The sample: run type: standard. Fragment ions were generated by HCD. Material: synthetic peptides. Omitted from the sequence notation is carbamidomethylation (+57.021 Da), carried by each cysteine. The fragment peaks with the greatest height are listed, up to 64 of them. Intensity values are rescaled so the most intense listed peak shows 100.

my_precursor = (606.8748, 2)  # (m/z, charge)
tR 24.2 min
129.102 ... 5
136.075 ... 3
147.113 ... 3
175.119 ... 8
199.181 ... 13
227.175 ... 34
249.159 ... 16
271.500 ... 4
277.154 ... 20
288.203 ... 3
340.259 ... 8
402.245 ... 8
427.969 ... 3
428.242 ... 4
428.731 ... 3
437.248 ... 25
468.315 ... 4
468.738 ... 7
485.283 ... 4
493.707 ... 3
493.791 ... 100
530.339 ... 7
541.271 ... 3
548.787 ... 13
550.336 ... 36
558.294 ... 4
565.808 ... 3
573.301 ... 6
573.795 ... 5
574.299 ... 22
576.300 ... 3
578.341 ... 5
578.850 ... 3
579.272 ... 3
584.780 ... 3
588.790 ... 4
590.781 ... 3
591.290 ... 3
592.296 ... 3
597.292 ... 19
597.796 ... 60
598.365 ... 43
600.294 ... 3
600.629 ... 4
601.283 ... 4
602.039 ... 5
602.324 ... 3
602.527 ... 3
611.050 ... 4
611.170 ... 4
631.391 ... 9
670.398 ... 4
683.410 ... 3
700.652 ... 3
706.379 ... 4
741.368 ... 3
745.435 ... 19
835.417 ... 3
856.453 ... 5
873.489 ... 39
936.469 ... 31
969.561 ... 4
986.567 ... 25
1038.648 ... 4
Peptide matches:
  ILIQNTKNLR, probability 0.99
Modifications: none; Formula: C53H97N17O15; Monoisotopic mass: 1211.7350 Da; Precursor error: +0.0 ppm; Measured neutral mass: 1211.735 Da
Ions assigned: 175.119 is y(1); 199.181 is a(2); 227.175 is b(2); 288.203 is y(2); 340.259 is b(3); 402.245 is y(3); 428.242 is y(7)-H2O^2+; 428.731 is y(7)-NH3^2+; 437.248 is y(7)^2+; 468.315 is b(4); 485.283 is y(8)-NH3^2+; 493.791 is y(8)^2+; 530.339 is y(4); 550.336 is y(9)^2+; 598.365 is prec-NH3^2+; 631.391 is y(5); 683.410 is b(6); 745.435 is y(6); 856.453 is y(7)-NH3; 873.489 is y(7); 969.561 is y(8)-NH3; 986.567 is y(8)